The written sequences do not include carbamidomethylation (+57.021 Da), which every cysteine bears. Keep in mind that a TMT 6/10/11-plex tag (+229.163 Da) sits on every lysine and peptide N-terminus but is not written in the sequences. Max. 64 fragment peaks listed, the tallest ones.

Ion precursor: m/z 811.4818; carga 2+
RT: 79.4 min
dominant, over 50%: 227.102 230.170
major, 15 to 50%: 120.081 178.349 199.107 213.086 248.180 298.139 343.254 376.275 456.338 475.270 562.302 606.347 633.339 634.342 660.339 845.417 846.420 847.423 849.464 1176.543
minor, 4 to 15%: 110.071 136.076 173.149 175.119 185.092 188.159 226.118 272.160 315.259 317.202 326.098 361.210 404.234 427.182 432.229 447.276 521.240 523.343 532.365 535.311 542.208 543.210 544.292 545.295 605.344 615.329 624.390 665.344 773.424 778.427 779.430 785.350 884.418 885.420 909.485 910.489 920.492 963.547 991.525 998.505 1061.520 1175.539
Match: SDVEIFAVGVK - 0.90
PTMs: only the fixed ones
Molecular formula: C69[13C]8H126N14[15N]2O21
Error: -0.1 ppm
Matched intensity: 23%
Cleavages seen: 8 of 10
Peptide ends: one end was not made by the enzyme
Labelled peaks: Imm-F 120.081, intact tag 230.170, b1 317.202, y1 376.275, a2 404.234, b2 432.229, y3 532.365, b4 660.339, b5 773.424, b6 920.492, b7 991.525

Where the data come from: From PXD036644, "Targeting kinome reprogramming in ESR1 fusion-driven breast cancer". The study covers Homo sapiens and Mus musculus. Experimental condition: material: patient-derived xenograft tumor; clinical group: ER-positive breast cancer; fraction: 05. Digestion protease: trypsin. These are HCD spectra acquired on LTQ Orbitrap.